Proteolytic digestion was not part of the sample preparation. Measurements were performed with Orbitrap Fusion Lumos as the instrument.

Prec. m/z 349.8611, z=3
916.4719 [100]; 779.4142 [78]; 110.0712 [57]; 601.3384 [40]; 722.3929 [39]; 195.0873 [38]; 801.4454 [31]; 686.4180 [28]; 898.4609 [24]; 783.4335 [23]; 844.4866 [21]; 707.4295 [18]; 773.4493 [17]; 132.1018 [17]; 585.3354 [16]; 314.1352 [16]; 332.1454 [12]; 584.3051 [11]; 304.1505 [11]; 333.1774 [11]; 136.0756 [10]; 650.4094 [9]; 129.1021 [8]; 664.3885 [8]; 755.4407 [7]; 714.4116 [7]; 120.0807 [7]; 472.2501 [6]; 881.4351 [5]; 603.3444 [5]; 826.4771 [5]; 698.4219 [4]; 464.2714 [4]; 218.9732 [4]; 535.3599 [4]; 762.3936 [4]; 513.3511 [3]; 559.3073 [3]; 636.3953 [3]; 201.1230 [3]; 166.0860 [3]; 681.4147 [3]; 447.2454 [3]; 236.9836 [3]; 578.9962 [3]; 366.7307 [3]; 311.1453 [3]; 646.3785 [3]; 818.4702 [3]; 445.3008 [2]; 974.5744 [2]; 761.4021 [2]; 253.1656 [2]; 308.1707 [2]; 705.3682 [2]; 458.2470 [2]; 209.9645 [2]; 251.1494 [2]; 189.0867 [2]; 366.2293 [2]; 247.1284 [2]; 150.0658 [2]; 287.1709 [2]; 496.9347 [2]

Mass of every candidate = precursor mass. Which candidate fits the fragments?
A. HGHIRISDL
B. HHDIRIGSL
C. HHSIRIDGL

It is A, HGHIRISDL.

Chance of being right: 0.99
Marked peaks:
immonium H: 110.0712
y1: 132.1018
b2: 195.0873
internal IS: 201.1230
y2: 247.1284
internal HI: 251.1494
a3: 304.1505
internal GHI: 308.1707
b3-H2O: 314.1352
b3: 332.1454
y4: 447.2454
internal GHIR: 464.2714
internal RISD: 472.2501
b5-NH3: 584.3051
y5-H2O: 585.3354
y5: 603.3444
a6: 686.4180
y6-H2O: 698.4219
b6: 714.4116
a7: 773.4493
b7-H2O: 783.4335
b7: 801.4454
b8-H2O: 898.4609
b8: 916.4719